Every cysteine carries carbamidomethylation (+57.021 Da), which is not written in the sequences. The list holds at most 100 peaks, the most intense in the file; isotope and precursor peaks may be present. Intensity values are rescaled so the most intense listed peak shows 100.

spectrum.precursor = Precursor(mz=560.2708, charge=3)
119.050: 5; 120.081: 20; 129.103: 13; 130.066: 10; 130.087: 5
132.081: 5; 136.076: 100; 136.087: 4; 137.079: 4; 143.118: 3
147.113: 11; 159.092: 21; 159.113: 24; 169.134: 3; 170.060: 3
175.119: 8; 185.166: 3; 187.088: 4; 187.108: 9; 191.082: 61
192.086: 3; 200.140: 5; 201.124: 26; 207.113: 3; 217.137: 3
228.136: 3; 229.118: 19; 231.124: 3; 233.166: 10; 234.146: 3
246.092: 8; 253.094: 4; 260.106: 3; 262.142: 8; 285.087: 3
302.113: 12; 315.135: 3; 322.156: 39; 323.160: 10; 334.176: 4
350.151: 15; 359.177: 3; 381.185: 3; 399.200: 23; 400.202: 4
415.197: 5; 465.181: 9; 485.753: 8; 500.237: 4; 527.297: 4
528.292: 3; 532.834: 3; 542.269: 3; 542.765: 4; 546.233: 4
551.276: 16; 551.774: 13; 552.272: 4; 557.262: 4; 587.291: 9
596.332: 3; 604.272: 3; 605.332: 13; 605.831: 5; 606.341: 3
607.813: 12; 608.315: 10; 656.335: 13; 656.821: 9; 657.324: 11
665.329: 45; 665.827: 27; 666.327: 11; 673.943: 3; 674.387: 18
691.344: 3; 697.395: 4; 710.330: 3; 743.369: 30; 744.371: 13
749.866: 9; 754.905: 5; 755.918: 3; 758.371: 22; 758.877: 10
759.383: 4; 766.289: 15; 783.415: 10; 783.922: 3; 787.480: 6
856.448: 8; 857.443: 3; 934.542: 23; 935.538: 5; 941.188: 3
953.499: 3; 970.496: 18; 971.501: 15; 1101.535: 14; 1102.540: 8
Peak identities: 147.113 -> y1 +K; 262.142 -> y2 +D; 399.200 -> y3 +H; 527.297 -> y4 +K; 656.335 -> y5 +E; 743.369 -> y6 +S; 856.448 -> y7 +L; 970.496 -> y8 +N; 485.753 -> y8++; 1101.535 -> y9 +M; 551.276 -> y9++; 607.813 -> y10++ +L; 665.329 -> y11++ +D; 758.371 -> y12++ +W; 350.151 -> b2 +YW; 465.181 -> b3 +D; 129.103 -> y1-H2O; 130.087 -> y1-NH3; 381.185 -> y3-H2O; 542.269 -> y9-H2O++; 542.765 -> y9-NH3++; 656.821 -> y11-NH3++; 749.866 -> y12-NH3++; 322.156 -> a2; 200.140 -> NL-CO internal; 201.124 -> LS internal; 228.136 -> NL internal; 229.118 -> DL internal; 246.092 -> MN internal; 253.094 -> HD internal; 302.113 -> WD internal; 359.177 -> LMN internal; 415.197 -> WDL internal; 136.076 -> Y immonium; 159.092 -> W immonium; 137.079 -> Y immonium isotope; 323.160 -> a2 isotope; 400.202 -> y3 isotope; 551.774 -> y9++ isotope; 552.272 -> y9++ 2nd isotope; 608.315 -> y10++ isotope; 657.324 -> y11-NH3++ isotope; 665.827 -> y11++ isotope; 666.327 -> y11++ 2nd isotope; 744.371 -> y6 isotope; 758.877 -> y12++ isotope; 759.383 -> y12++ 2nd isotope; 971.501 -> y8 isotope; 1102.540 -> y9 isotope
Best candidate: YWDLMNLSEKHDK
P(correct): 0.99
Elemental formula: C75H111N19O23S
Share of listed intensity explained: 65%
Bonds covered: 12 of 12
Protein match: GTP-binding protein 4 (GTPBP4, Q9BZE4)
Residues: 416-428
Order taken from the database: none

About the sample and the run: Sample species: Homo sapiens. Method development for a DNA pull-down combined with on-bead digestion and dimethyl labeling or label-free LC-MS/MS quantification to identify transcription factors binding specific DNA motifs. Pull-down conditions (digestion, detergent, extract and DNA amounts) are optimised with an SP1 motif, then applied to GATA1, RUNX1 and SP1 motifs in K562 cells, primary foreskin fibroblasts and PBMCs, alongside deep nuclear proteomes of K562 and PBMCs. Sample details: treatment: SP1 motif DNA; method: label-free; reduction/alkylation: TCEP and MMTS. Digested with trypsin. Fragmentation mode: HCD.